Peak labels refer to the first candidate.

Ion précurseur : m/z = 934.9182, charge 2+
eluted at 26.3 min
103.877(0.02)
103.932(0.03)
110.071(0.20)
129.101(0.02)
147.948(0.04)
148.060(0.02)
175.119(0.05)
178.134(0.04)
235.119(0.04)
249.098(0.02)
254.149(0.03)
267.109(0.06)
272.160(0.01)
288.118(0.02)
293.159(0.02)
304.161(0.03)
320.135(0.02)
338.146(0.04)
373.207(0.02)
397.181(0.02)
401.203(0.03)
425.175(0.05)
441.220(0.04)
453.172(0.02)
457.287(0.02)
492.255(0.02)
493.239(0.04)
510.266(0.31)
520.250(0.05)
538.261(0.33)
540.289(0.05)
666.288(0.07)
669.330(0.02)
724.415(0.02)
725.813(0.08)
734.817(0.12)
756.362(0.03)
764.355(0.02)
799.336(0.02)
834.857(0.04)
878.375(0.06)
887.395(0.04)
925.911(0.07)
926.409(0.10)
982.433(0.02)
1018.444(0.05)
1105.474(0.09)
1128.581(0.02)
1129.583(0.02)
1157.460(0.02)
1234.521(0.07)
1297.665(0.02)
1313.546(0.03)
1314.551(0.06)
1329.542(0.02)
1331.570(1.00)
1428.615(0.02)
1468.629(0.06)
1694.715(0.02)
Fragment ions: y1 +R at 175.119 | y2 +E at 304.161 | y3 +H at 441.220 | y4 +V at 540.289 | y5 +E at 669.330 | y6 +S at 756.362 | y7 +M at 887.395 | y8 +M at 1018.444 | y9 +S at 1105.474 | y10 +E at 1234.521 | y11 +P at 1331.570 | y11^2 at 666.288 | y12 +H at 1468.629 | y12^2 at 734.817 | y13^2 +E at 799.336 | y14^2 +A at 834.857 | y15^2 +S at 878.375 | b3 +ISA at 272.160 | b4 +E at 401.203 | b5 +H at 538.261 | b7 +PE at 764.355 | b9 +SM at 982.433 | b12 +MSE at 1329.542 | b13 +V at 1428.615 | b15 +HE at 1694.715 | y11-NH3 at 1314.551 | y12-H2O^2 at 725.813 | b3-H2O at 254.149 | b5-H2O at 520.250 | a4 at 373.207 | a5 at 510.266 | precursor-H2O^2 at 925.911 | precursor-NH3^2 at 926.409 | HP internal at 235.119 | EH-H2O internal at 249.098 | EH internal at 267.109 | SAE internal at 288.118 | AEH-H2O internal at 320.135 | AEH internal at 338.146 | SAEH internal at 425.175 | immonium H at 110.071
ID: ISAEHPESMMSEVHER (high)
Modifications: none | Monoisotopic mass: 1867.8193 Da | Precursor mass error: +1.4 ppm | Matched intensity: 89% | Taxon: Homo sapiens | Neutral mass: 1867.822 Da | Order taken from the database: none

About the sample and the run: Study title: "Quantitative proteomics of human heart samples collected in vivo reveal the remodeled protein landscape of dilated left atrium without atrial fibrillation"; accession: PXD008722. The sample originates from Homo sapiens. Sample details: material: right atrium biopsy; clinical group: mitral valve regurgitation; fraction: 7. Digestion enzyme: trypsin. Instrument = Q Exactive; fragmentation = HCD.